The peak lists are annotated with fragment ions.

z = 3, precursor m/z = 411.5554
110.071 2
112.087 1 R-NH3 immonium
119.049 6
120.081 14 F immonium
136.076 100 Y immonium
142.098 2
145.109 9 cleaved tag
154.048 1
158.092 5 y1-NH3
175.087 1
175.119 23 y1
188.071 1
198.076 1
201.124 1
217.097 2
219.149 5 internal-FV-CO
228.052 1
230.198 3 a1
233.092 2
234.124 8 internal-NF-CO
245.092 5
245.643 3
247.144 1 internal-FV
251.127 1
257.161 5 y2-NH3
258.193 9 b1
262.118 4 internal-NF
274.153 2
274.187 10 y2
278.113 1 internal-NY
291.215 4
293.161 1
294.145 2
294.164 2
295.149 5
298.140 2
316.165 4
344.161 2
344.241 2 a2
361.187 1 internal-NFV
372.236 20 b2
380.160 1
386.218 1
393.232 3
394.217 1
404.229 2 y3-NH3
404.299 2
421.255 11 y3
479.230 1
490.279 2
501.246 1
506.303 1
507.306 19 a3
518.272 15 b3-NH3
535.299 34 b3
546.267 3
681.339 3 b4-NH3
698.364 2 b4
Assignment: (itraq4)-INYYNFVR
How sure: 0.99
PTMs: an iTRAQ 4-plex tag on the N-terminus
Formula: C56[13C]3H85N14[15N]O14
Monoisotopic mass: 1231.6471 Da
Precursor mass error: -2.2 ppm
Share of listed intensity explained: 81%
Bonds covered: 7 of 7
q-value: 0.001
Source protein: EF-hand domain-containing protein 1 (Efhc1, Q9D9T8)
Organism: Mus musculus
Observed mass: 1231.644 Da

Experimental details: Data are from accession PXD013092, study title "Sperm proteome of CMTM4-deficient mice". The specimen is from Mus musculus. The proteins underwent trypsin digestion. Run on Q Exactive.